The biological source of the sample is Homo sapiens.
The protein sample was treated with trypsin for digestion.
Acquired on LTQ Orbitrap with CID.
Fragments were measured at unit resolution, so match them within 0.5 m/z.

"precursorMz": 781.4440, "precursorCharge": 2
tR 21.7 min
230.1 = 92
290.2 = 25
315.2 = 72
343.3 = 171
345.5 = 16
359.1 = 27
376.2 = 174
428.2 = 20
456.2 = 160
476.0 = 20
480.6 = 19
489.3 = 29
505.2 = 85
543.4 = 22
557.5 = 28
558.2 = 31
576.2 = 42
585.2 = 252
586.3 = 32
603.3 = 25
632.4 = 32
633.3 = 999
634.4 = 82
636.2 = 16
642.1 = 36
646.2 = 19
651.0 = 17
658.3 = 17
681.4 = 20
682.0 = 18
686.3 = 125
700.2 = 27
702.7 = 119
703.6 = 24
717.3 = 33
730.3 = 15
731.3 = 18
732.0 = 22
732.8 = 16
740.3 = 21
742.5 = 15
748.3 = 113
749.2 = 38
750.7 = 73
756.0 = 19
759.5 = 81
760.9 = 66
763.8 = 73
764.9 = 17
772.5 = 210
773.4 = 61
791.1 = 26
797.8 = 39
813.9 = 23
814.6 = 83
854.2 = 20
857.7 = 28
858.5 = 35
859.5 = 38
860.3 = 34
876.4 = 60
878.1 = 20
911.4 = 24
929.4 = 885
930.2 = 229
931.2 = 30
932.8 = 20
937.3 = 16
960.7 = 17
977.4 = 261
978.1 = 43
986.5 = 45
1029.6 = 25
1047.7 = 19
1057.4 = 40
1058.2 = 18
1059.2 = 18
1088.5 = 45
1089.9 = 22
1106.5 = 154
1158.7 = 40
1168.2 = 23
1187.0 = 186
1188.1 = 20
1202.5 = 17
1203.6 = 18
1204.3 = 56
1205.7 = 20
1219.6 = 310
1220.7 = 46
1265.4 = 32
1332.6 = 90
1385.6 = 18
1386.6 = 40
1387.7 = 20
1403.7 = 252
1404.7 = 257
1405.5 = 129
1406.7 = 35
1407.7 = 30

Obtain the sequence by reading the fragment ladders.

Precursor at m/z 781.4440 and 2+, hence neutral mass 1560.873 Da.

We read the y series from the C-terminus, starting from water plus a proton (19.018):
y1 376.2: +357.2 = K(+229.16)
y2 505.2: +129.0 = E
y3 576.2: +71.0 = A
y4 633.3: +57.1 = G
y5 748.3: +115.0 = D
y6 876.4: +128.1 = Q
y7 977.4: +101.0 = T
y8 1106.5: +129.1 = E
y9 1219.6: +113.1 = L/I
Final y -> MH+: 342.3 = L/I with the terminal +229.16

Beginning at a proton (1.007), read the b ions from the N-terminus:
b1 343.3: +342.3 = L/I with the terminal +229.16
b2 456.2: +112.9 = L/I
b3 585.2: +129.0 = E
b4 686.3: +101.1 = T
b5 814.6: +128.3 = Q
b6 929.4: +114.8 = D
b7 986.5: +57.1 = G
b8 1057.4: +70.9 = A
(MH+ - H2O) less the final b ion: 486.5 = a gap consistent with E + K(+229.16)

[+229.1629]-LLETQDGAEK[+229.1629] is the matched peptide, and its calculated mass is 1560.876 Da. Telling L from I takes more than these masses.

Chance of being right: 99%
Annotation: y4 633.3 | b6 929.4 | y9 1219.6 | y7 977.4 | b3 585.2 | parent-H2O 2+ 772.5 | y1 376.2 | b1 343.3 | b2 456.2 | y8 1106.5 | b4 686.3 | y5 748.3 | y2 505.2 | b5 814.6 | y4 iso1 634.4 | a1 315.2 | y6 876.4 | y9 iso1 1220.7 | b7 986.5 | y8-H2O 1088.5 | y3 576.2 | b8 1057.4 | y5 iso1 749.2 | b3 iso1 586.3 | y3-H2O 558.2 | y7 2+ 489.3 | y1-NH3 359.1 | b6-H2O 911.4 | a2 428.2 | b8 iso1 1058.2